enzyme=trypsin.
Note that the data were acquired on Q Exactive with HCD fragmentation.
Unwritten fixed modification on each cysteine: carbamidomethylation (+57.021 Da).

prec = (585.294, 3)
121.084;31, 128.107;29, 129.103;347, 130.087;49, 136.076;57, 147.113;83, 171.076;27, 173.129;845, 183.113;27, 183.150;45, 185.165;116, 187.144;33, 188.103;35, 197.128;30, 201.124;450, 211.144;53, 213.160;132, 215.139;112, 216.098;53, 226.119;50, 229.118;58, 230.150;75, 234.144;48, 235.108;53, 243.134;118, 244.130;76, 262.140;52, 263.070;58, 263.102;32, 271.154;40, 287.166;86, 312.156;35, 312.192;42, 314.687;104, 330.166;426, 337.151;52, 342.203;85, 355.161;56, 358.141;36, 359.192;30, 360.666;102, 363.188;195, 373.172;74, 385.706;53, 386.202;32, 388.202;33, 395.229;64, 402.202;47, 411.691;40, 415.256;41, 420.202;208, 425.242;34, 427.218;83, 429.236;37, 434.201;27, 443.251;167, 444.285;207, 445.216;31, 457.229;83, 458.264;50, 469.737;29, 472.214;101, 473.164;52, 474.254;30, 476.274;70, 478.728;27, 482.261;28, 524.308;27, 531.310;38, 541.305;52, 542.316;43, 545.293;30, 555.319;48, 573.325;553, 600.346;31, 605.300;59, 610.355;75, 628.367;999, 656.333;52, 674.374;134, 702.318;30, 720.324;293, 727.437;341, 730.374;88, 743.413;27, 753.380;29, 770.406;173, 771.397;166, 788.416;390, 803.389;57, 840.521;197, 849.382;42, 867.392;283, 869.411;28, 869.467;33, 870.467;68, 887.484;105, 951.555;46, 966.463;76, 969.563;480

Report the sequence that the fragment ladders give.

The neutral mass of the precursor (m/z 585.294, 3+) is 1752.860 Da.

Reading from the C-terminal end, the y series starts at water plus a proton (19.018):
y1 147.113: +128.095 = K
y2 262.140: +115.027 = D
y3 363.188: +101.048 = T
y4 476.274: +113.086 = L/I
y5 573.325: +97.051 = P
y6 674.374: +101.049 = T
y7 788.416: +114.042 = N
y8 887.484: +99.068 = V
Mass difference, last y ion to MH+: 866.38 = an unresolved gap

From the N-terminus, the b series, with one proton (1.007) as its origin:
b2 230.150: +229.143 = a gap consistent with K + T
b3 359.192: +129.042 = E
b4 458.264: +99.072 = V
b5 605.300: +147.036 = M(+15.99)
b6 720.324: +115.024 = D
b7 867.392: +147.068 = F
b8 966.463: +99.071 = V

Putting the steps together: [229.143]EVM[Oxidation]DFVNTPLTDK. This is not a full sequence. Any L could be I.

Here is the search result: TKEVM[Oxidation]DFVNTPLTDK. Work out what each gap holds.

TK weighs 229.143, for the gap of 229.143.
The peptide's calculated mass is 1752.860 Da.

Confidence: secure
Assigned peaks: 129.103 (y1-H2O) | 130.087 (y1-NH3) | 147.113 (y1) | 230.150 (b2) | 244.130 (y2-H2O) | 262.140 (y2) | 287.166 (y5^2) | 312.156 (int. LTD-H2O) | 312.192 (int. TPL) | 330.166 (int. LTD) | 359.192 (b3) | 360.666 (b6^2) | 363.188 (y3) | 385.706 (y7-H2O^2) | 386.202 (y7-NH3^2) | 427.218 (int. PLTD) | 434.201 (b7^2) | 458.264 (b4) | 476.274 (y4) | 555.319 (y5-H2O) | 573.325 (y5) | 605.300 (b5) | 674.374 (y6) | 702.318 (b6-H2O) | 720.324 (b6) | 770.406 (y7-H2O) | 788.416 (y7) | 803.389 (b7-CH4SO) | 849.382 (b7-H2O) | 867.392 (b7) | 869.467 (y8-H2O) | 887.484 (y8) | 966.463 (b8)